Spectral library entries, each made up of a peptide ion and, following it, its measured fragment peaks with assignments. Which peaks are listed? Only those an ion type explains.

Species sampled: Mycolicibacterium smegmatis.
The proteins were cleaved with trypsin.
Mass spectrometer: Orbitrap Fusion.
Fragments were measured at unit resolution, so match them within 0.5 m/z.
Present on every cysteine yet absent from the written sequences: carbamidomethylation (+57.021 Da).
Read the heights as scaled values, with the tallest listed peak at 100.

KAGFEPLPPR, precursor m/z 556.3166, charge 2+
158.13 | 4 <y1-NH3>
175.10 | 13 <y1>
182.12 | 9 <b2-H2O>
200.12 | 8 <b2>
254.05 | 5 <y2-H2O>
257.21 | 5 <b3>
272.21 | 8 <y2>
352.22 | 22 <y3-NH3>
369.23 | 20 <y3>
370.18 | 5 <y3 isotope>
376.28 | 5 <a4>
387.13 | 4 <b4-NH3>
404.27 | 5 <b4>
482.26 | 8 <y4>
533.27 | 13 <b5>
579.33 | 100 <y5>
580.34 | 21 <y5 isotope>
690.40 | 3 <y6-H2O>
708.40 | 16 <y6>
709.50 | 8 <y6 isotope>
743.34 | 9 <b7>
855.47 | 7 <y7>
912.47 | 67 <y8>
913.52 | 20 <y8 isotope>
983.52 | 63 <y9>
984.56 | 22 <y9 isotope>
Certainty: 0.99